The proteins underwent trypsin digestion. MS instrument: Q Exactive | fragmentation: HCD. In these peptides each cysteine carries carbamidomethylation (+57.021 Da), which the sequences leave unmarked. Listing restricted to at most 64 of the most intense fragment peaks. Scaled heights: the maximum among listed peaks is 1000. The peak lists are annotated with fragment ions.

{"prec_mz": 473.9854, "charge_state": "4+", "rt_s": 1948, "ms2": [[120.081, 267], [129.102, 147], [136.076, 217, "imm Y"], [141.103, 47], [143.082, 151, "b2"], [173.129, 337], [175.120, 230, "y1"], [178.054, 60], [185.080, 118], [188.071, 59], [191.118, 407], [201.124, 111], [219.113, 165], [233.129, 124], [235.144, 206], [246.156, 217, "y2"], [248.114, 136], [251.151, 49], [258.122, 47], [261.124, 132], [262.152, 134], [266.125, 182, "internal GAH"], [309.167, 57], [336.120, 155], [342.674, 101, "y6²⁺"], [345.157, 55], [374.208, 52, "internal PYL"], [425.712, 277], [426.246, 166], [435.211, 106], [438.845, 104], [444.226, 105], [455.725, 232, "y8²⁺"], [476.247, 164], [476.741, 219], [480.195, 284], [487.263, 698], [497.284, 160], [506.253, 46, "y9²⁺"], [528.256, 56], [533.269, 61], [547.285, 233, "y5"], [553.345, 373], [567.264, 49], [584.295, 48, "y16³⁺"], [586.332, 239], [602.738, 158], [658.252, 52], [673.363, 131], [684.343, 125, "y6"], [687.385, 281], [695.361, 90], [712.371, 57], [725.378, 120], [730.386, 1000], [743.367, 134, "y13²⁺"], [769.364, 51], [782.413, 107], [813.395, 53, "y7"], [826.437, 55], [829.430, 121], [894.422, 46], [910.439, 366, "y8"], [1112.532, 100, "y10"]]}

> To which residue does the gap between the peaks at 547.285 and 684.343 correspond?
Peak-to-peak difference 137.058; matches histidine (H), residue mass 137.059.

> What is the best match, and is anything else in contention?
AAGAHPYLTTPEHTAEAR
Probability correct: 0.98

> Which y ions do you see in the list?
y1, y2, y5, y6, y7, y8, y9, y10, y13 and y16.

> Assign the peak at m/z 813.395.
m/z 813.395 is labelled y7, which refers to the last 7 residues (EHTAEAR), charge 1+.

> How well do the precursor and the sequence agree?
The error is -2.7 ppm, given a calculated m/z of 473.9867.